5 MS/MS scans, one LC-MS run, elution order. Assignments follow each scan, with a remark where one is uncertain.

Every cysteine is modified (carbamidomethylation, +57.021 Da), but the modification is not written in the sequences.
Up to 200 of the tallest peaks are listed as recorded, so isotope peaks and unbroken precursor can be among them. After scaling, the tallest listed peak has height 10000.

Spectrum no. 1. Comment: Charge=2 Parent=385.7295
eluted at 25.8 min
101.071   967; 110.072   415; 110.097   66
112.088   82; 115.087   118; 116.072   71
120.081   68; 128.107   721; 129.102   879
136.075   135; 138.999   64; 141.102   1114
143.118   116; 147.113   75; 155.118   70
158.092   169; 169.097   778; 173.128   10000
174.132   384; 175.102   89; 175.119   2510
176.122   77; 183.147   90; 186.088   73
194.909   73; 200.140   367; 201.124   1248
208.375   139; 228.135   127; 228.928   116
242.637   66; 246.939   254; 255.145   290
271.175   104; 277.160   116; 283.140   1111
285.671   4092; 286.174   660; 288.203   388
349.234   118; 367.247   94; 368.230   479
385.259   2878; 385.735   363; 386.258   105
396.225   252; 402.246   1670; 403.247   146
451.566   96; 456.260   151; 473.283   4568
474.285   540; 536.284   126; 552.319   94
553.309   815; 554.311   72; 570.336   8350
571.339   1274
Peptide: TVPANIR
Confidence: 0.99
Mods: none
Intensity explained: 82%
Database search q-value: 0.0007
From protein: Glycine dehydrogenase (decarboxylating), mitochondrial (GLDC, P23378)
Species: Homo sapiens
Residues whose order the peaks leave open: T1-V2
Fragment matches:
| m/z | ion |
|---|---|
| 112.088 | Imm-R-NH3 |
| 141.102 | PA-CO internal |
| 158.092 | y1-NH3 |
| 169.097 | PA internal |
| 173.128 | a2 |
| 174.132 | a2 iso1 |
| 175.119 | y1 |
| 176.122 | y1 iso1 |
| 186.088 | AN internal |
| 200.140 | NI-CO internal |
| 201.124 | b2 |
| 228.135 | NI internal |
| 271.175 | y2-NH3 |
| 277.160 | y5-NH3 2+ |
| 283.140 | PAN internal |
| 285.671 | y5 2+ |
| 286.174 | y5 2+ iso1 |
| 288.203 | y2 |
| 396.225 | PANI internal |
| 402.246 | y3 |
| 403.247 | y3 iso1 |
| 456.260 | y4-NH3 |
| 473.283 | y4 |
| 474.285 | y4 iso1 |
| 553.309 | y5-NH3 |
| 554.311 | y5-NH3 iso1 |
| 570.336 | y5 |
| 571.339 | y5 iso1 |

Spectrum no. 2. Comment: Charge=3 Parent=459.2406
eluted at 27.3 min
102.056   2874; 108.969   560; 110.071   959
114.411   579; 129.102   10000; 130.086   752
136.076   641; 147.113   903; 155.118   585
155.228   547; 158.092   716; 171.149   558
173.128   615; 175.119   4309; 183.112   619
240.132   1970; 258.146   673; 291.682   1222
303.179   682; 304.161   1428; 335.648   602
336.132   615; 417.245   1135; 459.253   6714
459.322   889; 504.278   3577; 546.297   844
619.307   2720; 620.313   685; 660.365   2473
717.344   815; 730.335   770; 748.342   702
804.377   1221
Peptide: EKKELEDSLER
Confidence: 0.98
Mods: none
Intensity explained: 39%
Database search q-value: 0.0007
From protein: Huntingtin-interacting protein 1 (HIP1, O00291)
Species: Homo sapiens
Residues whose order the peaks leave open: E1-K2, K3-L5
Fragment matches:
| m/z | ion |
|---|---|
| 102.056 | a1 |
| 158.092 | y1-NH3 |
| 175.119 | y1 |
| 240.132 | b2-H2O |
| 258.146 | b2 |
| 304.161 | y2 |
| 417.245 | y3 |
| 504.278 | y4 |
| 619.307 | y5 |
| 620.313 | y5 iso1 |
| 730.335 | y6-H2O |
| 748.342 | y6 |

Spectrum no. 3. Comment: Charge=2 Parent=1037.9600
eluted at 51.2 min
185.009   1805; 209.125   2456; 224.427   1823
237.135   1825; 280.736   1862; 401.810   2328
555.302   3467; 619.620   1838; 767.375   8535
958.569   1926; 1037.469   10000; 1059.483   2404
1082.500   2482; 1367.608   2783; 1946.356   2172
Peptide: GDTEGTFGLDWEPDSGHVR
Confidence: 0.60
Fragment matches:
| m/z | ion |
|---|---|
| 237.135 | HV internal |
| 555.302 | y5 |
| 767.375 | y7 |
| 1082.500 | y9 |
| 1367.608 | y12 |

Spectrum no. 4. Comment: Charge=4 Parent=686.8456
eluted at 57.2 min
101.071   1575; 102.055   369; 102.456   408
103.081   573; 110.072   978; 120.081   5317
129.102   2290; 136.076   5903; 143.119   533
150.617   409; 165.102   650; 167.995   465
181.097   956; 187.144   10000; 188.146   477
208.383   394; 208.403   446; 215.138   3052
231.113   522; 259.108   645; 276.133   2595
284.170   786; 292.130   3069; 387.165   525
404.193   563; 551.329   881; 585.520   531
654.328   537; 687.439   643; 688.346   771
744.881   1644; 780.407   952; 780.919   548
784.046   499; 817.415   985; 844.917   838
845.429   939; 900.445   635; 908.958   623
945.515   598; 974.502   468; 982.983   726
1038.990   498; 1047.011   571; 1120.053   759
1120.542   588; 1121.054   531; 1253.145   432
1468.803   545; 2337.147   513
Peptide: TLYQFQFQEALCQAAKHEGPLHK
Confidence: 0.90
Mods: only the fixed ones
Intensity explained: 74%
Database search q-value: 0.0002
From protein: Angiotensin-converting enzyme 2 (ACE2, Q9BYF1)
Species: Homo sapiens
Residues whose order the peaks leave open: T1-L2, Y3-Q4, F5-F7, L11-A15, H17-E18, G19-L21, H22-K23
Fragment matches:
| m/z | ion |
|---|---|
| 101.071 | Imm-Q |
| 102.055 | Imm-E |
| 110.072 | Imm-H |
| 120.081 | Imm-F |
| 129.102 | y1-H2O |
| 136.076 | Imm-Y |
| 187.144 | a2 |
| 188.146 | a2 iso1 |
| 215.138 | b2 |
| 276.133 | QF internal |
| 284.170 | y2 |
| 292.130 | YQ internal |
| 404.193 | QFQ internal |
| 551.329 | y5 |
| 744.881 | y13 2+ |
| 780.407 | y14 2+ |
| 817.415 | y7 |
| 844.917 | y15 2+ |
| 900.445 | y16-NH3 2+ |
| 908.958 | y16 2+ |
| 945.515 | y8 |
| 1120.053 | y19 2+ |

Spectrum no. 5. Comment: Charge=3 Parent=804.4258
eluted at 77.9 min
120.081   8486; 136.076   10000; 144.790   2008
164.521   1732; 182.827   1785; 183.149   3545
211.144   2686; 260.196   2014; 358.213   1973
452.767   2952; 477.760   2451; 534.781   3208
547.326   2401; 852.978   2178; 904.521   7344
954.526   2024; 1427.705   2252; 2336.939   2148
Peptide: NM[Oxidation]NVRPLLNYFEPLFTWLK
Confidence: 0.90
Mods: oxidation on M2
Intensity explained: 80%
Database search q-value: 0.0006
From protein: Angiotensin-converting enzyme 2 (ACE2, Q9BYF1)
Species: Homo sapiens
Residues whose order the peaks leave open: N1-L8, Y10-E12, P13-F15, T16-W17, L18-K19
Fragment matches:
| m/z | ion |
|---|---|
| 120.081 | Imm-F |
| 136.076 | Imm-Y |
| 183.149 | PL-CO internal |
| 211.144 | PL internal |
| 260.196 | y2 |
| 358.213 | PLF internal |
| 452.767 | y7 2+ |
| 477.760 | b8 2+ |
| 534.781 | b9 2+ |
| 547.326 | y4 |
| 904.521 | y7 |
| 954.526 | b8 |

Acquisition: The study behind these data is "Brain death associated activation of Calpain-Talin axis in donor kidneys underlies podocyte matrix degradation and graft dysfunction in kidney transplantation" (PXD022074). The sample under study is from Homo sapiens. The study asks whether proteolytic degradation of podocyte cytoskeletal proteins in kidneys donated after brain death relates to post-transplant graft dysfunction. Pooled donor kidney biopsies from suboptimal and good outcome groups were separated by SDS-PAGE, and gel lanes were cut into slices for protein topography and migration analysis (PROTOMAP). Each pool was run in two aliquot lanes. Recorded for this sample: run type: fraction series; material: kidney cortex biopsy, pooled; fraction: gel slice 07. The protease here was trypsin. The data come from Q Exactive HF.